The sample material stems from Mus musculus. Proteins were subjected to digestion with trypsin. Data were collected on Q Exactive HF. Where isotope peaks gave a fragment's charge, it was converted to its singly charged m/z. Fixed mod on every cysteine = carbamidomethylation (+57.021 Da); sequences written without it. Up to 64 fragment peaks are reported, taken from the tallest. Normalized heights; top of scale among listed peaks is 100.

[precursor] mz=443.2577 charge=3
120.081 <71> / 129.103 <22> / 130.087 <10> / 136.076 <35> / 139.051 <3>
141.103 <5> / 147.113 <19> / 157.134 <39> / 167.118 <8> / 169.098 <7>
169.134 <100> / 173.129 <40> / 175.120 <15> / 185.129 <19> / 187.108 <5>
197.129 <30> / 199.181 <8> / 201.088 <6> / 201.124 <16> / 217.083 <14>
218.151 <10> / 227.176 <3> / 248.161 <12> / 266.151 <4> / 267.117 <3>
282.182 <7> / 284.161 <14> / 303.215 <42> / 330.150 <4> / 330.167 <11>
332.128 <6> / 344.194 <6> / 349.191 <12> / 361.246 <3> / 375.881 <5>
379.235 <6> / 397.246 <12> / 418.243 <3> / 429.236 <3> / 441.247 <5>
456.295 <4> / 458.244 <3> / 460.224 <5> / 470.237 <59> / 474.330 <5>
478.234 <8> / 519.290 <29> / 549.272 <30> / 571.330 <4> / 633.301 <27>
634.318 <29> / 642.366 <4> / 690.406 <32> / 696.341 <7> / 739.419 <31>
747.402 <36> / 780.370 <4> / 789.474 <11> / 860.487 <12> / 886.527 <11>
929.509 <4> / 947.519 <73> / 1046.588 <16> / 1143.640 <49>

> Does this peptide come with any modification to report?
Modifications to report: none.

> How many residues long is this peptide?
Residues: 12.

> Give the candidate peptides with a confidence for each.
LAPVSLLDTDKR (prob. 99%)

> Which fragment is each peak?
947.52 (y8); 1143.64 (y10); 303.22 (y2); 157.13 (a2); 747.40 (y6); 634.32 (y5); 519.29 (y4); 185.13 (b2); 1046.59 (y9); 175.12 (y1); 284.16 (int PVS); 860.49 (y7); 397.25 (int PVSL); 330.17 (int LDT); 167.12 (b2-H2O); 282.18 (b3); 266.15 (int PVS-H2O); 929.51 (y8-H2O); 418.24 (y3); 429.24 (int SLLD)

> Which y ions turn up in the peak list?
y1, y2, y3, y4, y5, y6, y7, y8, y9 and y10.

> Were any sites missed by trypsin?
Total missed: 1 (after K11).

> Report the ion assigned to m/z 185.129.
The ion at m/z 185.129 is b2, corresponding to the first 2 residues (LA), charge 1+.